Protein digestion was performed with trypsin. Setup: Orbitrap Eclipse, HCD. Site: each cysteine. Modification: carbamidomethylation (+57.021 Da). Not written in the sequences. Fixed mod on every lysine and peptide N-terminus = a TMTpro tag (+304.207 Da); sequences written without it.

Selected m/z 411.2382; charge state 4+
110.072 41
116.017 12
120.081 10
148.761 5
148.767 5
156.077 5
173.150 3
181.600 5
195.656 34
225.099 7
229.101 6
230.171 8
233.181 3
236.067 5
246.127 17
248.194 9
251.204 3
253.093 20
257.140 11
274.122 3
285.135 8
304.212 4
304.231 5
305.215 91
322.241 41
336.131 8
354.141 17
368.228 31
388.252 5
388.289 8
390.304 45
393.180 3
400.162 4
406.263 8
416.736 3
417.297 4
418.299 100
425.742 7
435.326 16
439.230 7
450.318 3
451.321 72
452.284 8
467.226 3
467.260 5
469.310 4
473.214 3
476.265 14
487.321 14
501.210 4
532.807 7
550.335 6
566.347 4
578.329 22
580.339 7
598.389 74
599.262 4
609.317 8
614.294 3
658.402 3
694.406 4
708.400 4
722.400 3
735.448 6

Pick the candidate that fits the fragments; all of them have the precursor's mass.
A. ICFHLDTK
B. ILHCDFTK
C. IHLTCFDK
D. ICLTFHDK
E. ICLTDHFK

E, sequence ICLTDHFK. The number of matched b and y ions is 4 for A, 2 for B, 3 for C, 7 for D and 9 for E.

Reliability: very high
Fragment assignments:
- 110.07: immonium H
- 120.08: immonium F
- 225.10: DH-CO internal
- 246.13: CL-CO internal
- 253.09: DH internal
- 257.14: HF-CO internal
- 274.12: CL internal
- 285.14: HF internal
- 305.22: whole tag
- 336.13: TDH-H2O internal
- 354.14: TDH internal
- 368.23: y3^2+
- 390.30: a1
- 400.16: DHF internal
- 416.74: y4-H2O^2+
- 418.30: b1
- 425.74: y4^2+
- 451.32: y1
- 467.23: LTDH internal
- 467.26: y5-H2O^2+
- 476.27: y5^2+
- 501.21: TDHF internal
- 532.81: y6^2+
- 550.34: a2
- 578.33: b2
- 598.39: y2
- 735.45: y3